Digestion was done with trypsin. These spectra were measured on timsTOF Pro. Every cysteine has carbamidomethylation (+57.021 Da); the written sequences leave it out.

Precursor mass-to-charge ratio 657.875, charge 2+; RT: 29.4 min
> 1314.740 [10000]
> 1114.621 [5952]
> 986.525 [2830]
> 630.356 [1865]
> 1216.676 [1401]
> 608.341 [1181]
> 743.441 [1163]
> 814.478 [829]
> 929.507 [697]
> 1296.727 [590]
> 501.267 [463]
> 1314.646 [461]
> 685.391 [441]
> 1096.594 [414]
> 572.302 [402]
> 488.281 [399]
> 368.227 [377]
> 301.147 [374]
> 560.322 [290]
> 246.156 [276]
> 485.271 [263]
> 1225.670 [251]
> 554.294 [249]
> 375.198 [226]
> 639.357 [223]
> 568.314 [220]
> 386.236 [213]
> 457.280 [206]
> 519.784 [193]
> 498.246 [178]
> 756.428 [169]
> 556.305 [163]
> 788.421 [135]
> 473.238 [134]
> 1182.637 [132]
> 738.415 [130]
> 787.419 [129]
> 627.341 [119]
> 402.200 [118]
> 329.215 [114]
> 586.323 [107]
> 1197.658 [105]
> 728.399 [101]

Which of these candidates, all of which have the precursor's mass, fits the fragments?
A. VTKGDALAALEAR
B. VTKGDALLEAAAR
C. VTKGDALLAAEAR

Final answer: A, VTKGDALAALEAR.

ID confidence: high, 99%
Interpreted peaks:
- 246.156: y(2)
- 329.215: b(3)
- 368.227: b(4)-H2O
- 375.198: y(3)
- 386.236: b(4)
- 402.200: internal-TKGD
- 488.281: y(4)
- 501.267: b(5)
- 554.294: b(6)-H2O
- 572.302: b(6)
- 608.341: y(12)^2
- 630.356: y(6)
- 685.391: b(7)
- 738.415: b(8)-H2O
- 743.441: y(7)
- 756.428: b(8)
- 814.478: y(8)
- 929.507: y(9)
- 986.525: y(10)
- 1114.621: y(11)
- 1197.658: y(12)-H2O
- 1314.740: p